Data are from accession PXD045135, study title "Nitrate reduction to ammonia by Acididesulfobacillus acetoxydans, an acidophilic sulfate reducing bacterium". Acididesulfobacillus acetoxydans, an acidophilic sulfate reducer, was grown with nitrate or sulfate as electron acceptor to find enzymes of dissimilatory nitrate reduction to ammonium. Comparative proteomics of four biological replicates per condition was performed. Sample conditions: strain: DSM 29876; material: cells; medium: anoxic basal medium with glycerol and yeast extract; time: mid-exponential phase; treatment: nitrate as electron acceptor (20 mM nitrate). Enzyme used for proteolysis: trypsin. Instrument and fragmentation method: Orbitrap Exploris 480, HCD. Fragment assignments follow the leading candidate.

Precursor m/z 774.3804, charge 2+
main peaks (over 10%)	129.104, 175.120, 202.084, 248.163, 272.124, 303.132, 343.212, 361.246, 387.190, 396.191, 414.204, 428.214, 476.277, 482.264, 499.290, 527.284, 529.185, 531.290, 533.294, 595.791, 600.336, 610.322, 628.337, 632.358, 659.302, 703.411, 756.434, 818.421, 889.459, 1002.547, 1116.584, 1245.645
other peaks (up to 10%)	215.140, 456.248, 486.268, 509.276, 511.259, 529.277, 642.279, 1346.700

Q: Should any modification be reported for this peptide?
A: None.

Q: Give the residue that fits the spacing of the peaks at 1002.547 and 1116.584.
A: Here the gap is 114.037, a match for asparagine (N) with its residue mass of 114.043.

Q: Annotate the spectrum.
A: 175.120 -> y1+; 343.212 -> y3+; 531.290 -> y5+; 818.421 -> y7+; 889.459 -> y8+; 1002.547 -> y9+; 1116.584 -> y10+; 1245.645 -> y11+; 1346.700 -> y12+; 202.084 -> b2+; 303.132 -> b3+; 659.302 -> b6+; 529.185 -> b5-NH3+; 642.279 -> b6-NH3+; 387.190 -> int TSTP; 428.214 -> int ENLA

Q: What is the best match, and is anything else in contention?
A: SNTENLAWTSTPAR - 99%

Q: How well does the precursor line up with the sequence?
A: The calculated m/z is 774.3761, so the error is +5.6 ppm.

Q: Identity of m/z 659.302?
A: The ion b6+ gives the peak at m/z 659.302; it corresponds to the first 6 residues (SNTENL), charge 1+.

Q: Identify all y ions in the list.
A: y1, y3, y5, y7, y8, y9, y10, y11 and y12.